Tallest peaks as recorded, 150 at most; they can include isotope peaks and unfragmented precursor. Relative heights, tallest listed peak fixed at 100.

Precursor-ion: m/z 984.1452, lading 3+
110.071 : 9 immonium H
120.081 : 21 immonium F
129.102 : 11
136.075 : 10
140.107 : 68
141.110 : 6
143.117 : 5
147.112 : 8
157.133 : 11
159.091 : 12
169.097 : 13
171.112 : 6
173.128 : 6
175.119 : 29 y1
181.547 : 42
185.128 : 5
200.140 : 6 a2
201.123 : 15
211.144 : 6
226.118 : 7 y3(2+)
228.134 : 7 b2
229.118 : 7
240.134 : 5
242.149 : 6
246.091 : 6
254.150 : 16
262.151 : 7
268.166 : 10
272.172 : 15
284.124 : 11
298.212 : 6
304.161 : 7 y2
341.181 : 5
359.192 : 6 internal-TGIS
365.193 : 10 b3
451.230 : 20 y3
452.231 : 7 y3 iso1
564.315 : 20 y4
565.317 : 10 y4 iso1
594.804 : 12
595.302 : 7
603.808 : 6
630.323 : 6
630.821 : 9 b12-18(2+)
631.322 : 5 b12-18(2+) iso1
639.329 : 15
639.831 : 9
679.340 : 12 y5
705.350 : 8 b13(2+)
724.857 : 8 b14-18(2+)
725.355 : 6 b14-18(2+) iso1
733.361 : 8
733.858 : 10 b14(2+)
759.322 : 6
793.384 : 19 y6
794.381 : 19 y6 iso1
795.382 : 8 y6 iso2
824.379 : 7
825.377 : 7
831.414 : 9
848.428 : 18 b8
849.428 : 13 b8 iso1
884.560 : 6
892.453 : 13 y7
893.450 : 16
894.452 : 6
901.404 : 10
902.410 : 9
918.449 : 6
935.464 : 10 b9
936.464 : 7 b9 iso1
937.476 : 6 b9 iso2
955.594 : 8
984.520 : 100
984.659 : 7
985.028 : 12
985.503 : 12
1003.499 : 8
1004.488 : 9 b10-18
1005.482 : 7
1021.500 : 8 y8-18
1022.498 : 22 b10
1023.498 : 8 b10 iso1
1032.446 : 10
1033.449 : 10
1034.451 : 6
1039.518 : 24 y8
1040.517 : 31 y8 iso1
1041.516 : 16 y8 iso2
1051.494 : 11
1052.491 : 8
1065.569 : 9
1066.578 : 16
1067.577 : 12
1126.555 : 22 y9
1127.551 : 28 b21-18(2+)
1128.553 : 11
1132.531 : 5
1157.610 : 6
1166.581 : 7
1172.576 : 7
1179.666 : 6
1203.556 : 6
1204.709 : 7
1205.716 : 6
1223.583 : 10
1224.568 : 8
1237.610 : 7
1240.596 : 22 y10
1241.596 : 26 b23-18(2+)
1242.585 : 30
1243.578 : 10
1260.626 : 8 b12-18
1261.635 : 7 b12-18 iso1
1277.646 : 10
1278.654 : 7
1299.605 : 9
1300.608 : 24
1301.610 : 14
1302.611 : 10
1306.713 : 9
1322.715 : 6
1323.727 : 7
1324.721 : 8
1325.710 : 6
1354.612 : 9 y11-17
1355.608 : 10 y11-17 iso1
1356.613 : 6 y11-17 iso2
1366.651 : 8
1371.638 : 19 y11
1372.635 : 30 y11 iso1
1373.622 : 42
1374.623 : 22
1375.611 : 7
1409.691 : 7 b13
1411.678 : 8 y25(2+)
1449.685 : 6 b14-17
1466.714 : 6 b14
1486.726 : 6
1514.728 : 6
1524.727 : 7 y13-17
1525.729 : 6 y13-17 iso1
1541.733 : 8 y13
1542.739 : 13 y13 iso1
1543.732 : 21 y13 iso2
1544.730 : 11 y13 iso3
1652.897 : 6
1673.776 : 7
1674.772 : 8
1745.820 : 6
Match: QVHPDTGISSK[Carbamidomethyl]AMGIMNSFVNDIFER (prob. 75%)
Observed mass: 2949.414 Da

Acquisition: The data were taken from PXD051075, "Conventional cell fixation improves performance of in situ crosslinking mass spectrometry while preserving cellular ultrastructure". Species listed for the study: Escherichia coli and Homo sapiens. The protease here was trypsin. Setup: Orbitrap Eclipse, HCD.